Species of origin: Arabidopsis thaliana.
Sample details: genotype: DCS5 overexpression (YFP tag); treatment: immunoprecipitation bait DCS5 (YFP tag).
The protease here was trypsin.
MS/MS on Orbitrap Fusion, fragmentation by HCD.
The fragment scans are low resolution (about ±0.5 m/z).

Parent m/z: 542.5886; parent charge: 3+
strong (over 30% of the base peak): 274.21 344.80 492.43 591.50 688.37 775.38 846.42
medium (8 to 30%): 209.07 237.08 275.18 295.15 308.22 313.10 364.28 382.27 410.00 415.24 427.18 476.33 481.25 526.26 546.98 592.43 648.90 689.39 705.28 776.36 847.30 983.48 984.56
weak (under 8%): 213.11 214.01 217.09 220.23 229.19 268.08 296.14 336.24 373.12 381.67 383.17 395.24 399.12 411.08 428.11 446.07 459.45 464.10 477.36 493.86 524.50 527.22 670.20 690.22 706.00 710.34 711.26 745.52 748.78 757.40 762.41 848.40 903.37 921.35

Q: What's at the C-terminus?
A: That is arginine (R).

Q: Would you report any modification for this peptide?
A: No, nothing to report.

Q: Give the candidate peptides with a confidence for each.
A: ESNNVVHASPDSDVR
Posterior probability: 99%
Close rivals: none

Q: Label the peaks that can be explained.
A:
217.09 b2
274.21 y2
313.10 b3-H2O
344.80 y6²⁺
427.18 b4-H2O
476.33 y4
477.36 y4+i
492.43 y9²⁺
526.26 b5-H2O
591.50 y11²⁺
688.37 y6
689.39 y6+i
705.28 y13²⁺
757.40 y7-H2O
762.41 b7-H2O
775.38 y7
776.36 y7+i
846.42 y8
847.30 y8+i
983.48 y9
984.56 y9+i

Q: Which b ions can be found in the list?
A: b2.

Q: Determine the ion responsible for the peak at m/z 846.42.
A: Peak at m/z 846.42, assigned y8: the last 8 residues (ASPDSDVR), charge 1+.

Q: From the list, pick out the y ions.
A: y2, y4, y6, y7, y8, y9, y11 and y13.